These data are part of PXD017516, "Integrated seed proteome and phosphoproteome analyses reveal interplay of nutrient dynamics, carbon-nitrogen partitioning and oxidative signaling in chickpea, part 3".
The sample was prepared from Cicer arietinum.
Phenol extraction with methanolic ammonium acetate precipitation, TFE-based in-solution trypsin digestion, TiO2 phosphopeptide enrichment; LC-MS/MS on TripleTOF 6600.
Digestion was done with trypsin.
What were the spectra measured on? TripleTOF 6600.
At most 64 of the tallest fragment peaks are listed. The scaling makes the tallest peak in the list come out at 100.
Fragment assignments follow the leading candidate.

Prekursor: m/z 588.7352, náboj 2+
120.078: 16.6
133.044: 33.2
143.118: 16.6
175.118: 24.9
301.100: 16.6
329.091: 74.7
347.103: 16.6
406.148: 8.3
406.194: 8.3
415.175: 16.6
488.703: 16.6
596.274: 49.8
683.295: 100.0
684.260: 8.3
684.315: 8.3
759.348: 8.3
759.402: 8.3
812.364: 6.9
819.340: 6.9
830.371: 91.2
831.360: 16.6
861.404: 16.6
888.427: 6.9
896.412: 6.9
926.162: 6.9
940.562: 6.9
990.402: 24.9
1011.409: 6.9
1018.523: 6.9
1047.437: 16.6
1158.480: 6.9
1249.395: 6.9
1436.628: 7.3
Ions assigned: 120.08: F immonium; 133.04: C(cam) immonium; 175.12: y1; 329.09: b3-H2O; 347.10: b3; 596.27: y4; 683.30: y5; 812.36: y6-H2O; 830.37: y6; 990.40: y7; 1047.44: y8
Suggested sequence: EGC[Carbamidomethyl]FSYEER
Assignment confidence: 99%
Modified residues: carbamidomethylation on C3
Share of listed intensity explained: 68%
Backbone bonds with an ion: 6 of 8
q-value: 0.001
Organism: Cicer arietinum
Precursor neutral mass: 1175.456 Da
Residues the ladder does not order: Y6-E8